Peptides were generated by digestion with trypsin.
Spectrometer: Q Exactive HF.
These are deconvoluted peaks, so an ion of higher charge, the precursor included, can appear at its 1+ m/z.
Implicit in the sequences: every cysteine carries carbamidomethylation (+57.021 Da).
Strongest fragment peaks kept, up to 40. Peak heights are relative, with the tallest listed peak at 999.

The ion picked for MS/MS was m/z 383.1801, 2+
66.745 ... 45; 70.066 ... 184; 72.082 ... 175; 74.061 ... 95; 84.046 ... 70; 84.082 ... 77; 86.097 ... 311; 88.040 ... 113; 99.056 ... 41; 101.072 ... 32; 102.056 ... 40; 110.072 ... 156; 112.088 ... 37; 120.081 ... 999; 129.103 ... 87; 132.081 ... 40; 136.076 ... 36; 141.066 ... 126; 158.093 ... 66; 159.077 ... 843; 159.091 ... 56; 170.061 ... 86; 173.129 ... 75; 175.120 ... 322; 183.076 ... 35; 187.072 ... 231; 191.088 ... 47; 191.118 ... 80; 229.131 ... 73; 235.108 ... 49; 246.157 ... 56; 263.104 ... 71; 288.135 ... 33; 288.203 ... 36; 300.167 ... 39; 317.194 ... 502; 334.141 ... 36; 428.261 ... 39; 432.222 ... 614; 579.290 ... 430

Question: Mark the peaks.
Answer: y1+ (175.120) | y2+ (246.157) | y3+ (317.194) | y4+ (432.222) | y5+ (579.290) | b2+ (187.072) | b3+ (334.141) | y1-NH3+ (158.093) | y2-NH3+ (229.131) | y3-NH3+ (300.167) | a1+ (88.040) | a2+ (159.077) | int FD-CO (235.108) | int FD (263.104) | R-NH3 immonium (112.088) | F immonium (120.081)

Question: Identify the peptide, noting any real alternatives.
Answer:
1) DAFDAAR - 99%

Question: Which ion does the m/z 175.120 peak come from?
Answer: The peak at m/z 175.120 is y1+: the last residue (R), charge 1+.

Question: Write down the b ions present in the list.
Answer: b2 and b3.